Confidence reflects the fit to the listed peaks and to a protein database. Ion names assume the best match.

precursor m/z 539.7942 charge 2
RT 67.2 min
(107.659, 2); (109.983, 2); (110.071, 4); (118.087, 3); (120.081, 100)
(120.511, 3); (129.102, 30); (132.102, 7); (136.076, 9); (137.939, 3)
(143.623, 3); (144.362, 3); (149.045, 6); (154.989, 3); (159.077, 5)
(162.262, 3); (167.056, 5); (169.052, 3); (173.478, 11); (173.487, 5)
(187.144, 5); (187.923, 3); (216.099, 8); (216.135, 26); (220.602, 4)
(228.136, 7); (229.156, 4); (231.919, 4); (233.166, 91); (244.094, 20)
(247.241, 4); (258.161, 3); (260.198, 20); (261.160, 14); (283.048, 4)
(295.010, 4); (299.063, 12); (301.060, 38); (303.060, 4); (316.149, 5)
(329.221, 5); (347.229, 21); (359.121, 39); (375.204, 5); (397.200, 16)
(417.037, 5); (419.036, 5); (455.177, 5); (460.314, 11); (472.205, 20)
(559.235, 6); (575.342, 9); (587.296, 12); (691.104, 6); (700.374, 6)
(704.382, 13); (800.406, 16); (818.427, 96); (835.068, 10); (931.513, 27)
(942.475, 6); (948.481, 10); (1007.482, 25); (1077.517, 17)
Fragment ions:
132.102: y1
260.198: y2
347.229: y3
460.314: y4
575.342: y5
704.382: y6
818.427: y7
931.513: y8
261.160: b2
375.204: b3
329.221: y3-H2O
233.166: a2
216.099: int(NE-CO)
216.135: int(SK)
228.136: int(LN)
244.094: int(NE)
316.149: int(DIS)
359.121: int(NED)
472.205: int(LNED)
120.081: F immonium
Peptide: FLNEDISKL (secure, 99%)
Modifications: none
Molecular formula: C49H79N11O16
Monoisotopic mass: 1077.5706 Da
Mass error: +3.0 ppm
Bonds covered: 8 of 8
Taxon: Homo sapiens
Order not shown by the fragments: none

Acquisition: Sampled organism(s): Homo sapiens. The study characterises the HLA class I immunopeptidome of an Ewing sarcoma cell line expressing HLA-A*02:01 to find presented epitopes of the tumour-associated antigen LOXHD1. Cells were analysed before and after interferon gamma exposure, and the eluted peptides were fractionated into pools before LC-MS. Sample details: run type: fraction series; strain: SK-N-MC expressing HLA-A*02:01; material: cells; health: Ewing sarcoma; treatment: untreated; extract: HLA class I peptides (bb7.2 immunoprecipitation); fraction: 1. Protease: none. Mass spectrometer used: Orbitrap Fusion.